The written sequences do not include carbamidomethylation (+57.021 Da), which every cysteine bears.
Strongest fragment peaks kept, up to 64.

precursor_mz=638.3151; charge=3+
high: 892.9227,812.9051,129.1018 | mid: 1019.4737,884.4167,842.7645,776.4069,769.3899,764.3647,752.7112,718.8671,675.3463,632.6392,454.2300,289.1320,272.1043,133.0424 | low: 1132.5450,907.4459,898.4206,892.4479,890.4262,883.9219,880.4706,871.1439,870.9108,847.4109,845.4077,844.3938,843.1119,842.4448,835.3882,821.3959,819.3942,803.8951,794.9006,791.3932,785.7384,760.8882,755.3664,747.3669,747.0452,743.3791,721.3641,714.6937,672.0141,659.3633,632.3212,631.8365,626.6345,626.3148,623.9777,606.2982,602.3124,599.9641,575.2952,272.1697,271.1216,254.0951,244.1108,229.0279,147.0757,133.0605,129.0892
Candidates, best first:
- KCSTSSLLEACTFRRP	99%
Mods: only the fixed ones
Molecular formula: C79H133N25O26S2
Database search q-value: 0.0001
Stretches of unproven order: L8-E9, A10-R14, R15-P16
Assignments:
133.04 → imm C(cam)
271.12 → b2-H2O
272.10 → b2-NH3
272.17 → y2
289.13 → b2
454.23 → y7^2
575.30 → y9^2
631.84 → y10^2
632.64 → prec-NH3^3
659.36 → y5-NH3
675.35 → y11^2
718.87 → y12^2
764.36 → b7
769.39 → y13^2
803.90 → y14-H2O^2
812.91 → y14^2
819.39 → y6-NH3
821.40 → b14^2
883.92 → y15-H2O^2
884.42 → y15-NH3^2
890.43 → y7-NH3
892.92 → y15^2
907.45 → y7
1019.47 → y8-NH3
1132.55 → y9-NH3

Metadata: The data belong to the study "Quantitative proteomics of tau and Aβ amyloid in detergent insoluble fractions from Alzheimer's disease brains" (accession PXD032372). Sampled organism(s): Homo sapiens. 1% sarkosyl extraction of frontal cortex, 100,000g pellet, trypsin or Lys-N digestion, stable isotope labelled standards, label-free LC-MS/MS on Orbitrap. Sample details: material: frontal cortex; clinical group: Alzheimer's disease. The peptides result from digestion with Lys-N. For these measurements the instrument was Orbitrap Eclipse and fragmentation was done by HCD.